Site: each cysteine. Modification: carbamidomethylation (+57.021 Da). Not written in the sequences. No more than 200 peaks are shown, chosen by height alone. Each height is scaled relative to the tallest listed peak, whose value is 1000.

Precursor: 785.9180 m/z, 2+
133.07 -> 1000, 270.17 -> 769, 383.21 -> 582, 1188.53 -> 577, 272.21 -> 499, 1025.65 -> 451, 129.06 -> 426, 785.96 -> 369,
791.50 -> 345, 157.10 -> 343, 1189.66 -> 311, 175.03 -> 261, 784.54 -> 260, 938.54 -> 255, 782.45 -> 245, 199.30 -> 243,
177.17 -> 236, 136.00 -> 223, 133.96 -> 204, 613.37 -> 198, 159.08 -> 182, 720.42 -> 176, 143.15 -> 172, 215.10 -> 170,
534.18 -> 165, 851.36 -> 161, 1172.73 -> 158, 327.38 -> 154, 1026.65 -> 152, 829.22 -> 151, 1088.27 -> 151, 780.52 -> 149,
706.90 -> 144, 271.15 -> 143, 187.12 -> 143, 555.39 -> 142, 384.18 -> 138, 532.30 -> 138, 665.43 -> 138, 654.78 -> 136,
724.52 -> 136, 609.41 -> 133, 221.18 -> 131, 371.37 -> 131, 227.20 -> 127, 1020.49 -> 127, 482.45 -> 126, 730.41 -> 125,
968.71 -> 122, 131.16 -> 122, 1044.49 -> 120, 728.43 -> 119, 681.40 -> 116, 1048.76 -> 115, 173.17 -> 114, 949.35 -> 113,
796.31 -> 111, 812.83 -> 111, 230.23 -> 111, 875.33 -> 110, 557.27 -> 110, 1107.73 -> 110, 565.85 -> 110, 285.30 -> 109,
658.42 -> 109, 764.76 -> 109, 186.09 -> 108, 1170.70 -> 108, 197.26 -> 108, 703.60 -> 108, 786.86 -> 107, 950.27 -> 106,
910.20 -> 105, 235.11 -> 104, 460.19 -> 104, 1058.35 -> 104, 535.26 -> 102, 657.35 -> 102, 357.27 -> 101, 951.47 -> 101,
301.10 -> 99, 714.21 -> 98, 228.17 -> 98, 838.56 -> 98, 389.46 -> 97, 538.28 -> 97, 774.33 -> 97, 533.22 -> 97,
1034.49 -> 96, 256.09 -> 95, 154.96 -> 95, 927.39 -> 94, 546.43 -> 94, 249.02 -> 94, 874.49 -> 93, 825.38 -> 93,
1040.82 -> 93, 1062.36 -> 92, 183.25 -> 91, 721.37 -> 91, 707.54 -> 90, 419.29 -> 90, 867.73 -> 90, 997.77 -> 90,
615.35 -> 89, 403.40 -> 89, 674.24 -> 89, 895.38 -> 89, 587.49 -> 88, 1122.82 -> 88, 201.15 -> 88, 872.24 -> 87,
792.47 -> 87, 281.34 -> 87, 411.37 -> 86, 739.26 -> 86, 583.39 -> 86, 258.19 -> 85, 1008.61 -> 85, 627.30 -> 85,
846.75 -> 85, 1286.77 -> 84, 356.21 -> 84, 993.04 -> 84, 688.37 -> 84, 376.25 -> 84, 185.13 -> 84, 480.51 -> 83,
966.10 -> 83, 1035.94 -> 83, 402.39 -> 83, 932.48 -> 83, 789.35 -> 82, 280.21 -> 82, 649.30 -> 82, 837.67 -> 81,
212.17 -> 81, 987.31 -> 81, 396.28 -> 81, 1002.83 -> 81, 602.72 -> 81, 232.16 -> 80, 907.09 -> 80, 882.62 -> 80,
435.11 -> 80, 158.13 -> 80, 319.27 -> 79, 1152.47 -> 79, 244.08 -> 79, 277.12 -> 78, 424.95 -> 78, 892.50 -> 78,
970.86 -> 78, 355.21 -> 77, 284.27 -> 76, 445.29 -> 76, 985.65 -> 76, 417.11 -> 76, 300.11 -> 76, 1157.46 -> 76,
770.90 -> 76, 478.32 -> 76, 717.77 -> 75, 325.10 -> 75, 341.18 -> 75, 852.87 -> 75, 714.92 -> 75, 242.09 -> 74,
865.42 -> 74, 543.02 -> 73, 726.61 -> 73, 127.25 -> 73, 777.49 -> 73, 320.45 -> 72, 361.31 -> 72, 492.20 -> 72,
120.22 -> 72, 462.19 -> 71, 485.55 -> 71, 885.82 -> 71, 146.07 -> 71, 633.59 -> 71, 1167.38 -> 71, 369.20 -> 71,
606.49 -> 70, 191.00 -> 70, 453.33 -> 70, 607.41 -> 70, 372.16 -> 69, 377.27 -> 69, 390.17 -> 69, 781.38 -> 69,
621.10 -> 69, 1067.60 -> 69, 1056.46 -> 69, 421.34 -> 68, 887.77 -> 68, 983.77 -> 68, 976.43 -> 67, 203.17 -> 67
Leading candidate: [Carbamyl]-LLIYSFAGEYVPR, 0.90
Modified residues: carbamylation on the N-terminus | Elemental formula: C75H111N17O20 | Mass error: +1.5 ppm | Matched intensity: 27% | Bond coverage: 11 of 12 | Source protein: Tyrosine-protein phosphatase non-receptor type substrate 1 (Sirpa, P97797) | Species: Mus musculus | Order taken from the database: G8-E9
Peak annotations: 120.22: immonium F, 129.06: a1, 136.00: immonium Y, 157.10: b1, 175.03: y1, 242.09: a2, 270.17: b2, 272.21: y2, 355.21: a3, 371.37: y3, 383.21: b3, 384.18: b3 isotope, 534.18: y4, 546.43: b4, 615.35: b5-18, 720.42: y6, 721.37: y6 isotope, 780.52: b6, 781.38: b6 isotope, 791.50: y7, 792.47: y7 isotope, 851.36: b7, 938.54: y8, 1025.65: y9, 1026.65: y9 isotope, 1188.53: y10, 1189.66: y10 isotope

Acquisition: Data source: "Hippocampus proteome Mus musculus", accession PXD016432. Sample species: Mus musculus. The digest was prepared with trypsin. The instrument was Orbitrap Fusion ETD, and the fragmentation method was HCD. Fragment m/z values are accurate only to about 0.5.